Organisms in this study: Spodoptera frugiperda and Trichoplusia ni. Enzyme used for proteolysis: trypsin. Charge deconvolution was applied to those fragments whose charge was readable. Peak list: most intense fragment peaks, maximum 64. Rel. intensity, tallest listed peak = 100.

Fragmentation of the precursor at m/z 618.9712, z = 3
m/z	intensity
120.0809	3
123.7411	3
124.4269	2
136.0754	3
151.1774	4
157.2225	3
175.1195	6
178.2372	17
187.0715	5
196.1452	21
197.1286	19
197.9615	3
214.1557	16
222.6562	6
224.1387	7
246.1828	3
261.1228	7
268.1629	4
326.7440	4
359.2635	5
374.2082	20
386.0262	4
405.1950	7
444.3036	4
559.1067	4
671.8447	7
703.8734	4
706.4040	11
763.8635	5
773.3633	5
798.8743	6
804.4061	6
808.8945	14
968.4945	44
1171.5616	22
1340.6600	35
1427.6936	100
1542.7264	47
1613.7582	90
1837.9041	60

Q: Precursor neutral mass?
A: 1853.892 Da; that is (m/z − 1.00728) times 3.

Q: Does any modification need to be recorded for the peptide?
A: None.

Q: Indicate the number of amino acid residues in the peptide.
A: Residue count: 16.

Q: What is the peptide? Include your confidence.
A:
* QLADSGLSDFDFDRIR - very high

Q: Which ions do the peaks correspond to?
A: 1427.6936 y12, 1613.7582 y14, 1542.7264 y13, 968.4945 y7, 1340.6600 y11, 214.1557 a2, 706.4040 y5, 224.1387 b2-H2O, 222.6562 y3^2+, 798.8743 y14-NH3^2+, 175.1195 y1, 804.4061 y6-NH3, 187.0715 int(AD), 444.3036 y3, 120.0809 imm F

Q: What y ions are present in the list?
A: y1, y3, y5, y7, y11, y12, y13 and y14.

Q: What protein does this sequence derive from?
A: Prominin-like protein (LOC113494864, A0A7E5VLF8, Trichoplusia ni), residues 622 to 637.

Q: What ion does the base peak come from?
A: m/z 1427.6936 is assigned as y12, that is, the last 12 residues (SGLSDFDFDRIR), charge 1+.

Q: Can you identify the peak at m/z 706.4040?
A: That peak, m/z 706.4040, is y5: the last 5 residues (FDRIR), charge 1+.